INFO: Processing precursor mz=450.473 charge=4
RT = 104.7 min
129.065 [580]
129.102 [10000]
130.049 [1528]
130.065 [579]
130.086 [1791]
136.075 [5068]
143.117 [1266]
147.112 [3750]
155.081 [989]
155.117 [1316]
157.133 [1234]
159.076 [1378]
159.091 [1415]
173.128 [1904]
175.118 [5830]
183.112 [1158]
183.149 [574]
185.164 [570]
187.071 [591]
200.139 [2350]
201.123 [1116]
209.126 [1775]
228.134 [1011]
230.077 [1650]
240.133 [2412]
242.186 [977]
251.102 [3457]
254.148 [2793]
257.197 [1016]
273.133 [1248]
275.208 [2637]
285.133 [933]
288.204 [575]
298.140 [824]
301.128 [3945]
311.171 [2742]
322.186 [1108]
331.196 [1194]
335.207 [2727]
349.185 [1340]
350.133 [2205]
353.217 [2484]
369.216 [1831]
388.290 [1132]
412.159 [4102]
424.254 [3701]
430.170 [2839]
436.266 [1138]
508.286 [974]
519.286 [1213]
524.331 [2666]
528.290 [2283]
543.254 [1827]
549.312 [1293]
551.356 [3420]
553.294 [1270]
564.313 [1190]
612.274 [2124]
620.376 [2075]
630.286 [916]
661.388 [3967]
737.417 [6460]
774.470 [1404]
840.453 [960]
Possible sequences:
1. EKLAEC(mmts)DNIGEYIKK	high, 90%
Modified residues: methylthio (MMTS) blocking on C6
Share of listed intensity explained: 38%
Bond coverage: 6 of 14
Protein match: Dihydroxy-acid dehydratase, mitochondrial (ILV3, P39522)
Protein's organism: Saccharomyces cerevisiae
Assigned peaks:
129.065 [580] <?>
129.102 [10000] <y1-18>
130.049 [1528] <?>
130.065 [579] <?>
130.086 [1791] <y1-17>
136.075 [5068] <immonium Y>
143.117 [1266] <?>
147.112 [3750] <y1>
155.081 [989] <?>
155.117 [1316] <?>
157.133 [1234] <?>
159.076 [1378] <?>
159.091 [1415] <?>
173.128 [1904] <?>
175.118 [5830] <?>
183.112 [1158] <?>
183.149 [574] <?>
185.164 [570] <?>
187.071 [591] <?>
200.139 [2350] <?>
201.123 [1116] <?>
209.126 [1775] <?>
228.134 [1011] <?>
230.077 [1650] <?>
240.133 [2412] <b2-18>
242.186 [977] <?>
251.102 [3457] <?>
254.148 [2793] <?>
257.197 [1016] <y2-18>
273.133 [1248] <?>
275.208 [2637] <y2>
285.133 [933] <?>
288.204 [575] <?>
298.140 [824] <?>
301.128 [3945] <?>
311.171 [2742] <?>
322.186 [1108] <y8^3+>
331.196 [1194] <?>
335.207 [2727] <?>
349.185 [1340] <?>
350.133 [2205] <internal GEY>
353.217 [2484] <b3-18>
369.216 [1831] <y6^2+>
388.290 [1132] <y3>
412.159 [4102] <?>
424.254 [3701] <b4-18>
430.170 [2839] <?>
436.266 [1138] <?>
508.286 [974] <?>
519.286 [1213] <?>
524.331 [2666] <?>
528.290 [2283] <?>
543.254 [1827] <?>
549.312 [1293] <?>
551.356 [3420] <y4>
553.294 [1270] <b5-18>
564.313 [1190] <?>
612.274 [2124] <?>
620.376 [2075] <?>
630.286 [916] <?>
661.388 [3967] <?>
737.417 [6460] <y6>
774.470 [1404] <?>
840.453 [960] <?>

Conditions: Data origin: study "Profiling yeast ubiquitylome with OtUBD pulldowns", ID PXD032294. Source species: Saccharomyces cerevisiae. The study tests an affinity resin built from a high-affinity ubiquitin-binding domain (OtUBD) for enriching ubiquitylated proteins from budding yeast lysates. One experiment compares OtUBD resin with a control resin under native and denaturing lysis. A second compares OtUBD-enriched ubiquitylomes of wild-type yeast with E3 ligase deletion strains (bre1Δ, pib1Δ) by label-free quantitation. Sample details: material: whole cell lysate, affinity pulldown eluate; medium: YPD; time: mid-exponential phase. Protease used: trypsin. Analysis was carried out on Q Exactive.